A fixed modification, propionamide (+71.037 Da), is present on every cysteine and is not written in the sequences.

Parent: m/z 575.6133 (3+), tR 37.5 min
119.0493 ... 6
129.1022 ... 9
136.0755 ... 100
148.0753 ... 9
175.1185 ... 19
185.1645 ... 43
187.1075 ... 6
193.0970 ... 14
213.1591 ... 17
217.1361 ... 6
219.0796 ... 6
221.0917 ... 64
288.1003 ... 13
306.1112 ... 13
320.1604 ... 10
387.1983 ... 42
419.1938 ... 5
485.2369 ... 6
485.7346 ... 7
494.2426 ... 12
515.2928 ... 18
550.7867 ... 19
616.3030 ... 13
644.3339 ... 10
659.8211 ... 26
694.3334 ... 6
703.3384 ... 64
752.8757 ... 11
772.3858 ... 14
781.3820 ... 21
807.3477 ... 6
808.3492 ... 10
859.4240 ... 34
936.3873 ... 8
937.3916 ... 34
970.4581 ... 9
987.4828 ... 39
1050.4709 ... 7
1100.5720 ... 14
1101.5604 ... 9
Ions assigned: 175.1185: y1 | 387.1983: y3 | 515.2928: y4 | 644.3339: y5 | 772.3858: y6 | 859.4240: y7 | 987.4828: y8 | 494.2426: y8++ | 1100.5720: y9 | 550.7867: y9++ | 616.3030: y10++ | 659.8211: y11++ | 703.3384: y12++ | 752.8757: y13++ | 781.3820: y14++ | 221.0917: b2 | 320.1604: b3 | 970.4581: y8-NH3 | 485.2369: y8-H2O++ | 485.7346: y8-NH3++ | 694.3334: y12-H2O++ | 193.0970: a2 | 187.1075: int VS | 219.0796: int SM | 288.1003: int SSM-H2O | 306.1112: int SSM | 419.1938: int SSMI | 136.0755: Imm-Y
Suggested sequence: YGVSSMIQSQEKPDR, probability 0.99
Chemical formula: C72H117N21O26S | Monoisotopic mass: 1723.8199 Da | Share of listed intensity explained: 79% | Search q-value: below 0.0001 | Source protein: Aspartate--tRNA ligase, cytoplasmic (DARS1, Q3SYZ4) | Protein positions: 29-43 | Species: Bos taurus | Order taken from the database: P13-D14

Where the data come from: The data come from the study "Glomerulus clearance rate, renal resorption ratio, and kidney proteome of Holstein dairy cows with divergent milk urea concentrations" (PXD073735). The biological source of the sample is Bos taurus. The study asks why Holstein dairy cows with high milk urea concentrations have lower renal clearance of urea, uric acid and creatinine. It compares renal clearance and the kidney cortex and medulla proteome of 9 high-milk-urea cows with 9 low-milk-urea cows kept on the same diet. Conditions of this sample: strain: German Holstein; material: kidney cortex and medulla; medium: total mixed ration, 15% crude protein. For digestion, trypsin was used. These spectra were measured on Q Exactive HF.